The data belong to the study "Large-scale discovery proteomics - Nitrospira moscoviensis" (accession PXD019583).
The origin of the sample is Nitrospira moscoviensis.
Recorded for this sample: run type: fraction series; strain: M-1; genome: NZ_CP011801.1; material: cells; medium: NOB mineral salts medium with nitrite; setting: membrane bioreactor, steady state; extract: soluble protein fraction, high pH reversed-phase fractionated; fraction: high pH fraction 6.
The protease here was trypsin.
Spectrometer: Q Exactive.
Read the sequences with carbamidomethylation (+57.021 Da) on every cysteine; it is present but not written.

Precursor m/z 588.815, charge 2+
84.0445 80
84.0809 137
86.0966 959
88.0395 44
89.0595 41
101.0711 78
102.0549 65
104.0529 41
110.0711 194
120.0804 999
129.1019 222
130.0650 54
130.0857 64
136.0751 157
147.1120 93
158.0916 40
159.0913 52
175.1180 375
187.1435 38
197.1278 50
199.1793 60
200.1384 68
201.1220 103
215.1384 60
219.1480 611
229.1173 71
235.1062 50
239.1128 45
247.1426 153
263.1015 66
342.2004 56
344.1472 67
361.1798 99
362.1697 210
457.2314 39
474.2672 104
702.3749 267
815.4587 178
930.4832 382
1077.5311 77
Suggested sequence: VFDIDLLADR
Match probability: 0.99
Modifications: none
Calculated monoisotopic mass: 1175.6186 Da
Backbone bonds with an ion: 6 of 9
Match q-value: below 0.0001
Protein: AB hydrolase-1 domain-containing protein (NITMOv2_3837, A0A0K2GH09)
Residues: 77-86
Organism: Nitrospira moscoviensis
Precursor neutral mass: 1175.615 Da
Order taken from the database: V1-F2, D5-L6, A8-D9
Interpreted peaks:
84.0445 80 ?
84.0809 137 ?
86.0966 959 immonium L/I
88.0395 44 immonium D
89.0595 41 ?
101.0711 78 ?
102.0549 65 ?
104.0529 41 ?
110.0711 194 ?
120.0804 999 immonium F
129.1019 222 ?
130.0650 54 ?
130.0857 64 ?
136.0751 157 ?
147.1120 93 ?
158.0916 40 y1-NH3
159.0913 52 ?
175.1180 375 y1
187.1435 38 ?
197.1278 50 ?
199.1793 60 ?
200.1384 68 ?
201.1220 103 int(DI-CO)
215.1384 60 ?
219.1480 611 a2
229.1173 71 int(DI)
235.1062 50 int(FD-CO)
239.1128 45 ?
247.1426 153 b2
263.1015 66 int(FD)
342.2004 56 int(IDL)
344.1472 67 ?
361.1798 99 y3
362.1697 210 b3
457.2314 39 ?
474.2672 104 y4
702.3749 267 y6
815.4587 178 y7
930.4832 382 y8
1077.5311 77 ?